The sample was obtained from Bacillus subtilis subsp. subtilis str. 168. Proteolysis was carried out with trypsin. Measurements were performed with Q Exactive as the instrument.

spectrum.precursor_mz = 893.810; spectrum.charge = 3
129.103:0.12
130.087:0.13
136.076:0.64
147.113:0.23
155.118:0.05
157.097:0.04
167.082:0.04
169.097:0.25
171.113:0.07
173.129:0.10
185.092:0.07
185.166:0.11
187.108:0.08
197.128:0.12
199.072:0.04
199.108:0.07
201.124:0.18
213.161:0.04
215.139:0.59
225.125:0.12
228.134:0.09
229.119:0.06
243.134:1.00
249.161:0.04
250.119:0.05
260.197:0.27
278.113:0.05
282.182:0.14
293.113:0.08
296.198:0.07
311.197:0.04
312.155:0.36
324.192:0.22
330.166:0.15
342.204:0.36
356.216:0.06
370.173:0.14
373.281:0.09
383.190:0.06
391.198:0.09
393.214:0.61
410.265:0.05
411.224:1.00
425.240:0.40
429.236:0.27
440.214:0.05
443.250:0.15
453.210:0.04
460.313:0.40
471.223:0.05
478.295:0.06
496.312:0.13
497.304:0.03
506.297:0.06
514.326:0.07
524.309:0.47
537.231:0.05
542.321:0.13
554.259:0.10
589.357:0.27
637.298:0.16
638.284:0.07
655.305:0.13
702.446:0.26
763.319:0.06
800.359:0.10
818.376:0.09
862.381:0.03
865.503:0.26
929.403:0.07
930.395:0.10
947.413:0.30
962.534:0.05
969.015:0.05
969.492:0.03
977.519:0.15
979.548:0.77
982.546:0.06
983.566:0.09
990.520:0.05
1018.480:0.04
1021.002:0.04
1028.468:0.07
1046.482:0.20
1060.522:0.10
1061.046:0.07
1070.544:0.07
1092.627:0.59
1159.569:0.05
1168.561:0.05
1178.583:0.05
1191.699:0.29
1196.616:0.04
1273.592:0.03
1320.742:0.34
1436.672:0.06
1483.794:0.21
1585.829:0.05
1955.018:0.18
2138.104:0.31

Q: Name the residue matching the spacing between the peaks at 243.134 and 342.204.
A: The step is 99.070; valine (V) has residue mass 99.068 and matches it.

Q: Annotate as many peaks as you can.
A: 411.224 (b4-H2O) | 243.134 (b2) | 979.548 (y8) | 136.076 (imm Y) | 1092.627 (y9) | 215.139 (a2) | 524.309 (b5-H2O) | 460.313 (y4) | 342.204 (b3) | 312.155 (IES-H2O internal) | 1320.742 (y11) | 2138.104 (y19) | 1191.699 (y10) | 260.197 (y2) | 429.236 (b4) | 589.357 (y5) | 865.503 (y7) | 702.446 (y6) | 169.097 (VS-H2O internal) | 147.113 (y1) | 324.192 (b3-H2O) | 1483.794 (y12) | 201.124 (SI internal) | 330.166 (IES internal) | 977.519 (y17++) | 443.250 (IESL internal) | 370.173 (PTGN internal) | 130.087 (y1-NH3) | 542.321 (b5) | 129.103 (y1-H2O) | 225.125 (b2-H2O) | 185.166 (LV-CO internal) | 554.259 (PSPTGN internal) | 173.129 (SI-CO internal) | 373.281 (y3) | 391.198 (INY internal) | 228.134 (IN internal) | 187.108 (VS internal) | 293.113 (YE internal) | 199.108 (PT internal) | 1061.046 (y19-NH3++) | 171.113 (PT-CO internal) | 185.092 (PS internal) | 514.326 (a5) | 229.119 (EV internal) | 471.223 (PTGNT internal) | 250.119 (NY-CO internal) | 278.113 (NY internal) | 440.214 (PSPTG internal) | 167.082 (PS-H2O internal) | 213.161 (LV internal) | 157.097 (PS-CO internal) | 1196.616 (b12)

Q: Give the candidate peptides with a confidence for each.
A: ELVSIPSPTGNTYEVINYIESLLK (0.99)

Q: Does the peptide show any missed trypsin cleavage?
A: None were missed.